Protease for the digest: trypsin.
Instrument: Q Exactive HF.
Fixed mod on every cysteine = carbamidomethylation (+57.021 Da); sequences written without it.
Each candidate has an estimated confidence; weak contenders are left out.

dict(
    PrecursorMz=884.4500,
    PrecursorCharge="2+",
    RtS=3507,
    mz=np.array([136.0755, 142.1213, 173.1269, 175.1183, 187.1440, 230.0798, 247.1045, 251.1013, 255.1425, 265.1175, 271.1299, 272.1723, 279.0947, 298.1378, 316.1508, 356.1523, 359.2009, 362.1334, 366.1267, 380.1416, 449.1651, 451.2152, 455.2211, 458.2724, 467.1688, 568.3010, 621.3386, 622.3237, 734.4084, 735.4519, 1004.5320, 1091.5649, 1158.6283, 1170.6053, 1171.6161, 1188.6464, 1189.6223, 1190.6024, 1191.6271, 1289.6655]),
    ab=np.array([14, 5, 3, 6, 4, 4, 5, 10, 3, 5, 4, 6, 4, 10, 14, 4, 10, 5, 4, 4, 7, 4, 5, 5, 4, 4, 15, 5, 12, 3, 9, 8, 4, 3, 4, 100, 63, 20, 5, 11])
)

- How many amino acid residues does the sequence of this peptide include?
  Length: 16 residues.

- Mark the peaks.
  175.12	y1
272.17	y2
359.20	y3
458.27	y4
621.34	y5
734.41	y6
1091.56	y10
1188.65	y11
1289.67	y12
316.15	b3
255.14	y2-NH3
1170.61	y11-H2O
1171.62	y11-NH3
298.14	b3-H2O
173.13	a2
251.10	internal-DY-CO
265.12	internal-YT
279.09	internal-DY
362.13	internal-DYT-H2O
366.13	internal-SDY
380.14	internal-DYT
455.22	internal-PSGNV
136.08	immonium Y

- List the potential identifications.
  LSDYTPSGNVIYVSPR, very high

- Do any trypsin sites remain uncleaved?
  None were missed.

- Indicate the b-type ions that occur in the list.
  b3.

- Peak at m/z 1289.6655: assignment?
  Ion y12 is the peak at m/z 1289.6655: the last 12 residues (TPSGNVIYVSPR), charge 1+.